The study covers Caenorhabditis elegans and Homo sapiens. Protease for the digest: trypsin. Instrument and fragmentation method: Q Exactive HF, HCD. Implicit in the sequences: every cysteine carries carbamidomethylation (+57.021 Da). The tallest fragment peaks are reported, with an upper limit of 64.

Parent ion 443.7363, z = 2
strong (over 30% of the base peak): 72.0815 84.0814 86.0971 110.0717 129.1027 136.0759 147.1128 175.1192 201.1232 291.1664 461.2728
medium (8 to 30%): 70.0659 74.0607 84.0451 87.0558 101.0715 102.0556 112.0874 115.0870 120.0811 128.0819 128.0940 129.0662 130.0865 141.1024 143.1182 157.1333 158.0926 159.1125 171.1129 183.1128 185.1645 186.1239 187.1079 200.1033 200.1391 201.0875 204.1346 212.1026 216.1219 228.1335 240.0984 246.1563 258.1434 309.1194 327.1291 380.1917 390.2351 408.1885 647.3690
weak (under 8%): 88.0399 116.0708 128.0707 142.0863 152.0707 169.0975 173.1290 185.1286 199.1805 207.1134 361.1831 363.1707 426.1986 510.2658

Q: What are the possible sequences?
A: [Gln->pyro-Glu]-QQSVAVSGK (very high)

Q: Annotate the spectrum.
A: y1 = 147.1128; y2 = 204.1346; y3 = 291.1664; y4 = 390.2351; y5 = 461.2728; y7 = 647.3690; b2 = 240.0984; b3 = 327.1291; b4 = 426.1986; y1-H2O = 129.1027; y1-NH3 = 130.0865; y2-H2O = 186.1239; y2-NH3 = 187.1079; b3-H2O = 309.1194; b4-H2O = 408.1885; a1 = 84.0451; a2 = 212.1026; int SVA = 258.1434; V immonium = 72.0815; K-NH3 immonium = 84.0814; Q immonium = 101.0715

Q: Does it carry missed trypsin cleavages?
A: None present.